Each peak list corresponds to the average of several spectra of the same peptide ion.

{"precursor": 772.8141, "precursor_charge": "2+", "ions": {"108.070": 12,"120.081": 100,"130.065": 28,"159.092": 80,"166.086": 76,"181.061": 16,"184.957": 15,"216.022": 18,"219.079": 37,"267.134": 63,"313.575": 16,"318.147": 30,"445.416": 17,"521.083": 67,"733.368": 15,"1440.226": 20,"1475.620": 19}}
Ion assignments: y1 = 166.086; y2 = 267.134; b2 = 219.079; b3 = 318.147; immonium F = 120.081; immonium W = 159.092
Possible sequences:
1) M[+15.9949]AVADSEENWETF (0.90)
Formula: C66H93N15O26S; Monoisotopic mass: 1543.6137 Da; From protein: Methyl-accepting chemotaxis protein I (tsr, P02942); Residues: 539-551; Order not fixed by the main ion series: M1-A2, A4-E11

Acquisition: Sample origin: Escherichia coli. How were the ions fragmented? By HCD.